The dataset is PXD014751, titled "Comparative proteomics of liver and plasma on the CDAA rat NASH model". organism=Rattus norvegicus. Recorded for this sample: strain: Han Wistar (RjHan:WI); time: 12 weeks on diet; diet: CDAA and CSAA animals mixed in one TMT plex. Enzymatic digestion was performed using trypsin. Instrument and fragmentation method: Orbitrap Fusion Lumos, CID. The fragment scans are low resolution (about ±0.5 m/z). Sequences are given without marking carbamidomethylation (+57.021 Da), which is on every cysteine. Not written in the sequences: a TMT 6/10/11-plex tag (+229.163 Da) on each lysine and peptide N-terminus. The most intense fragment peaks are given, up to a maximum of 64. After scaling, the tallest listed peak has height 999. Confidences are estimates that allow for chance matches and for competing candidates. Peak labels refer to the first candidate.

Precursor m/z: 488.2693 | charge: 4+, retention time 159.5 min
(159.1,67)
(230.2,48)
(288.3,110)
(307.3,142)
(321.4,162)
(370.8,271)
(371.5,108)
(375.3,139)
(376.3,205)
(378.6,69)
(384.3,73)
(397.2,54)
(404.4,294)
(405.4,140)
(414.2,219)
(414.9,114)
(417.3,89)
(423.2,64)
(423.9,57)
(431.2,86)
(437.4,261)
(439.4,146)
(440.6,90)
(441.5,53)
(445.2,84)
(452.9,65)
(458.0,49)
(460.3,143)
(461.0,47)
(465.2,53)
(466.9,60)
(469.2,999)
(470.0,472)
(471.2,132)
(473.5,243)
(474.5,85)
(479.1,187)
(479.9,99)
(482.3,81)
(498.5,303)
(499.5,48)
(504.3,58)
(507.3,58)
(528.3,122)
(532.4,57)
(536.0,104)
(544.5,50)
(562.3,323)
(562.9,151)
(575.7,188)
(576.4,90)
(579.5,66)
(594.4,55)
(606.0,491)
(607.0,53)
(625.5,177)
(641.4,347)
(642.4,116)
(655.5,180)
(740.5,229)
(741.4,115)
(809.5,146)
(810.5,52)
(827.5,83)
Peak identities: y_1 at 376.3, y_3 at 576.4, y_5(2+) at 397.2, y_7(2+) at 469.2, y_8(2+) at 562.3, y_9(2+) at 606.0, y_10(2+) at 655.5, b_3 at 528.3, b_4 at 641.4, b_6 at 827.5, b_7(2+) at 507.3, b_8(2+) at 536.0, b_9(2+) at 579.5, b_6-18 at 809.5, b_7-18(2+) at 498.5, b_5 or y_12(2+) at 740.5, Imm-W at 159.1, b_4 isotope at 642.4
First choice: LQGIVSWGSGCAQ(deam)K, probability 70% / LQGIVSWGSGCAQK with an M+1 precursor, probability 15%
Deamidation and a 13C precursor both add about 1 Da.
Taxon: Bos taurus